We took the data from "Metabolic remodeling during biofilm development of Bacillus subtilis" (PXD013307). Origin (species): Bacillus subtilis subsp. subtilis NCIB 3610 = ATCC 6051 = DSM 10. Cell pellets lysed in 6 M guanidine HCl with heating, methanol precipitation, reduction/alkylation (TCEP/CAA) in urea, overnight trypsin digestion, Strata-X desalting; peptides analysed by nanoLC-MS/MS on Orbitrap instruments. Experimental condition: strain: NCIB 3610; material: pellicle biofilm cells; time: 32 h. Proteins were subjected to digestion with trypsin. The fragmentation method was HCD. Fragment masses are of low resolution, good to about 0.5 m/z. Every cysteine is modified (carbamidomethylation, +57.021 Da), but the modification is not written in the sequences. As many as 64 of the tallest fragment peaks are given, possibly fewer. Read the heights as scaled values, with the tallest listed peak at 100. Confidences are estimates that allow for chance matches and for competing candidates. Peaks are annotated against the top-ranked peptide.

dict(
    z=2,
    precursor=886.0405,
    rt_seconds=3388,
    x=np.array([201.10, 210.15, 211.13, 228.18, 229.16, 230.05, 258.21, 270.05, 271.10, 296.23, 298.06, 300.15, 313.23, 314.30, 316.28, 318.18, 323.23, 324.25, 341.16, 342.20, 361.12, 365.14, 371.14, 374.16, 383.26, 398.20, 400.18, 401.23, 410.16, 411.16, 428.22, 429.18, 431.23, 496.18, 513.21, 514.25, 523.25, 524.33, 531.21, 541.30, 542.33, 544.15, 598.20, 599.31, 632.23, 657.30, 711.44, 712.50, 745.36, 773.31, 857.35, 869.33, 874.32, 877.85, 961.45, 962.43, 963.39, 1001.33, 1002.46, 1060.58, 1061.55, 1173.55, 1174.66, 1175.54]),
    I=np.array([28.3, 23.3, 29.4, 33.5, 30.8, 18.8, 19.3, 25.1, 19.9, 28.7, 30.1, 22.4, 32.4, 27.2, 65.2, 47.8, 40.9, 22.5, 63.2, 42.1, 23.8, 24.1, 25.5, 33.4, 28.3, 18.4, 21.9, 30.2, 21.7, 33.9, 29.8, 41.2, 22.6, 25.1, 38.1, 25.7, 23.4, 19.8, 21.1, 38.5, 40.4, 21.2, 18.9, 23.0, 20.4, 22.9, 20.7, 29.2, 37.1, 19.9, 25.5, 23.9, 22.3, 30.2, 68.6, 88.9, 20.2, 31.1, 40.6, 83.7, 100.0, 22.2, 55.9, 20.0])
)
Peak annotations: 1060.58 y10; 961.45 y9; 341.16 b3; 323.23 b3-H2O; 541.30 b5; 745.36 y7; 411.16 b4-NH3; 228.18 b2; 313.23 a3; 428.22 b4; 211.13 b2-NH3; 361.12 y3; 523.25 b5-H2O; 210.15 b2-H2O; 874.32 y8; 1173.55 y11; 400.18 a4; 410.16 b4-H2O; 531.21 y5; 711.44 b7; 632.23 y6; 598.20 b6
Sequences that fit:
1) KVISIGIVSELTGLSVR (confident, 99%)
PTMs: none | Share of listed intensity explained: 35% | Bonds covered: 12 of 16 | Protein: HTH-type transcriptional regulator TnrA (tnrA, Q45666) | Location: 12-28 | Protein's organism: Bacillus subtilis | Observed mass: 1770.066 Da | Order not fixed by the main ion series: K1-V2, G13-L14, S15-R17